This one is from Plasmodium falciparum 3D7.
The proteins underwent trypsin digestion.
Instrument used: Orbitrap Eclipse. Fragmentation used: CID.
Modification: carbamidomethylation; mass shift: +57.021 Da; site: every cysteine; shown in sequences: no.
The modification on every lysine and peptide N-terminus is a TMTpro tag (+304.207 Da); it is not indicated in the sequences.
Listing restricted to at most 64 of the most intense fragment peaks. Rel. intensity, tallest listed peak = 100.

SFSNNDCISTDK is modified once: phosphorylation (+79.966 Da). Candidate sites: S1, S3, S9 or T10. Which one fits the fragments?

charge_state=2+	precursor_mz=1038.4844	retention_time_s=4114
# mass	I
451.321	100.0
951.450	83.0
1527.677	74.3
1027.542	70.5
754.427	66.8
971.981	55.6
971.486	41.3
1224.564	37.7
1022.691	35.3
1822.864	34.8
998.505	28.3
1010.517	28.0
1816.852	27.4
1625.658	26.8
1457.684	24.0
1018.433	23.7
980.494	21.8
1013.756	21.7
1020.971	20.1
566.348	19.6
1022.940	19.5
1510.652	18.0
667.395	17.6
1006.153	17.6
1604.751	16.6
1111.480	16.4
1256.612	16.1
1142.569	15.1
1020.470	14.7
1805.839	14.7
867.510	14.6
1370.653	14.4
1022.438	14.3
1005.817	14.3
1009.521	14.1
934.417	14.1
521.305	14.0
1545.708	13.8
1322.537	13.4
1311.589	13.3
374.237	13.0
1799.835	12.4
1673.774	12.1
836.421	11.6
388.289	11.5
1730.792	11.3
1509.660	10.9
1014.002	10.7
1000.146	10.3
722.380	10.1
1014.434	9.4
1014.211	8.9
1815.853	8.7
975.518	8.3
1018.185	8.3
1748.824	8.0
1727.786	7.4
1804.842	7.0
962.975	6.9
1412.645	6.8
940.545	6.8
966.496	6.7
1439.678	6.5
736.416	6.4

S1 is the modified position, so the peptide reads S(ph)FSNNDCISTDK. Localization to S1 is in line with y10 at 1457.684 and y11 at 1604.751; localization to S3 is not. The site that agrees with y4 at 754.427, y6 at 1027.542 and y10 at 1457.684 is S1 and not S9. With the modification on S1 there is a fit to y4 at 754.427, y6 at 1027.542 and y10 at 1457.684; with it on T10 there is not.

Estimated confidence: 99%
Peak identities:
| m/z | ion |
|---|---|
| 451.321 | y1 +K |
| 566.348 | y2 +D |
| 667.395 | y3 +T |
| 754.427 | y4 +S |
| 867.510 | y5 +I |
| 1027.542 | y6 +C |
| 1142.569 | y7 +D |
| 1256.612 | y8 +N |
| 1370.653 | y9 +N |
| 1457.684 | y10 +S |
| 1604.751 | y11 +F |
| 1322.537 | b8 |
| 1625.658 | b11 +STD |
| 736.416 | y4-H2O |
| 1010.517 | y6-NH3 |
| 1439.678 | y10-H2O |
| 521.305 | b2-H3PO4 |
| 722.380 | b4-H3PO4 |
| 836.421 | b5-H3PO4 |
| 951.450 | b6-H3PO4 |
| 1111.480 | b7-H3PO4 |
| 1224.564 | b8-H3PO4 |
| 1311.589 | b9-H3PO4 |
| 1412.645 | b10-H3PO4 |
| 1527.677 | b11-H3PO4 |